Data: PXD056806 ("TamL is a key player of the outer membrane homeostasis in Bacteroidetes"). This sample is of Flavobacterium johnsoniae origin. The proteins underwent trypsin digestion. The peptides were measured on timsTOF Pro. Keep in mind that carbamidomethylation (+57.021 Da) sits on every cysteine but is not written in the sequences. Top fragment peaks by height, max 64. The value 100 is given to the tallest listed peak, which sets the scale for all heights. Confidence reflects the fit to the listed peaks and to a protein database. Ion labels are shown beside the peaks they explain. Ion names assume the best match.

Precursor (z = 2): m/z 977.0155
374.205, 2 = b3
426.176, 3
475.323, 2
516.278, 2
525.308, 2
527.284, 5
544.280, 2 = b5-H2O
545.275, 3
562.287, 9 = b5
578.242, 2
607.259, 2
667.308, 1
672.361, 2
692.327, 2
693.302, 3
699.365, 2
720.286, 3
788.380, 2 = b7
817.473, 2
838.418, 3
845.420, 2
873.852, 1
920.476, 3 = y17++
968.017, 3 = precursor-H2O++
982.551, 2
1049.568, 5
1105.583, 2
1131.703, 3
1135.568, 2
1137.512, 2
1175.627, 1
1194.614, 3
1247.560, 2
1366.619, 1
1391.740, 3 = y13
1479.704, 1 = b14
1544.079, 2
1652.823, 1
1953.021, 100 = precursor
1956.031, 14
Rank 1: LPYSTPEYSVADGVTLLK
Reliability: 90%
Other possibilities: none
Formula: C90H141N19O29
Error: +1.1 ppm
Bond coverage: 5 of 17
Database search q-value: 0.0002
From protein: UDP-N-acetylmuramate: L-alanyl-gamma-D-glutamyl-meso-diaminopimelate ligase (SAMN05444388_103405, A0A1M5LBA5)
Residues: 241-258
Taxon: Flavobacterium johnsoniae
Precursor neutral mass: 1952.016 Da